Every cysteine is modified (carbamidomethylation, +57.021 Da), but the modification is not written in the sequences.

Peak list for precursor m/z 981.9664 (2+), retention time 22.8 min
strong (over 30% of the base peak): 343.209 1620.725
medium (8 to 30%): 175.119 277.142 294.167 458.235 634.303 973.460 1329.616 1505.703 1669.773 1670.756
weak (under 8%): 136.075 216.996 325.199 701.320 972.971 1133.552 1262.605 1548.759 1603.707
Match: HRPQDAVLSEEGADDPAR
Conf.: 90%
Modified residues: none | Theoretical neutral mass: 1961.9191 Da | Precursor mass error: -0.4 ppm | Matched intensity: 95% | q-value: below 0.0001 | Organism: Frankia alni | Order not fixed by the main ion series: H1-R2, P3-D5, A6-E11, G12-D14, P16-A17
Peak labels: 175.119 (y1) | 343.209 (y3) | 458.235 (y4) | 701.320 (y7) | 1329.616 (y13) | 1669.773 (y16) | 294.167 (b2) | 634.303 (b5) | 1262.605 (b11) | 1505.703 (b14) | 1620.725 (b15) | 325.199 (y3-H2O) | 277.142 (b2-NH3) | 1603.707 (b15-NH3) | 972.971 (precursor-H2O++) | 973.460 (precursor-NH3++)

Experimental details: Species sampled: Frankia alni ACN14a. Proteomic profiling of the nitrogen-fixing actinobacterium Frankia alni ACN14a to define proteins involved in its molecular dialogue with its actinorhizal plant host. The sample: strain: ACN14a. Enzyme used for proteolysis: trypsin. The experiment used Q Exactive as its mass spectrometer.